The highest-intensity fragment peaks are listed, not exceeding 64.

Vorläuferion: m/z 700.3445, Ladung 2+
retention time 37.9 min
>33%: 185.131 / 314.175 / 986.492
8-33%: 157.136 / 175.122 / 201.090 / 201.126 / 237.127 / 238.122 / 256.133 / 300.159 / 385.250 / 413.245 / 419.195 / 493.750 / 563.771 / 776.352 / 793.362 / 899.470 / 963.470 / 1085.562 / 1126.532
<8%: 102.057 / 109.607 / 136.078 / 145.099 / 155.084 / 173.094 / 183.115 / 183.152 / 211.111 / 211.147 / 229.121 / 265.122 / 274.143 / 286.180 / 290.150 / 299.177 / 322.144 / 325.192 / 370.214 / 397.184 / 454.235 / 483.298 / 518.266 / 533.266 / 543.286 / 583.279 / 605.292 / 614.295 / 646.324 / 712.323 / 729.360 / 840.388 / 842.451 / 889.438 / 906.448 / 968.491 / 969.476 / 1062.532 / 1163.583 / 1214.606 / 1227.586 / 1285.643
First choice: ATTYGIM(+15.99)QVEDR
Probability correct: 90%
Runners-up: -
Molecular formula: C58H94N16O22S
Calculated mass: 1398.6449 Da
Share of listed intensity explained: 32%
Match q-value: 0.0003
Protein match: Large ribosomal subunit assembly factor BipA (typA, A0A1D2L7H3)
Position in protein: 500-511
Species: Brochothrix thermosphacta
Observed mass: 1398.674 Da
Residues the ladder does not order: A1-T2
Interpreted peaks: y1+ +R = 175.122, y2+ +D = 290.150, y3+ +E = 419.195, y4+ +V = 518.266, y5+ +Q = 646.324, y6+ +M(+15.99) = 793.362, y6++ = 397.184, y7+ +I = 906.448, y8+ +G = 963.470, y9+ +Y = 1126.532, y9++ = 563.771, y10+ +T = 1227.586, y10++ = 614.295, b2+ +AT = 173.094, b3+ +T = 274.143, y6-CH4SO+ = 729.360, y7-CH4SO+ = 842.451, y8-CH4SO+ = 899.470, y9-CH4SO+ = 1062.532, y10-CH4SO+ = 1163.583, y10-H2O++ = 605.292, b2-H2O+ = 155.084, b3-H2O+ = 256.133, a2+ = 145.099, int. TYG = 322.144, E immonium = 102.057, Y immonium = 136.078
Apparently also in the isolation window: IAEVPLNEEEQK, 2+, precursor 699.87. Ions: b2+ = 185.131, b3+ = 314.175, b4+ = 413.245, y4+ = 533.266, y6+ = 776.352, y7+ = 889.438, y8+ = 986.492, y9+ = 1085.562, y10+ = 1214.606, y11+ = 1285.643

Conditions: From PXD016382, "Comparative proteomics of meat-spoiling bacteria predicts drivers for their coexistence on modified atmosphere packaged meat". Digestion enzyme: trypsin. Peptides were fragmented with HCD and the spectra were recorded on Q Exactive HF-X.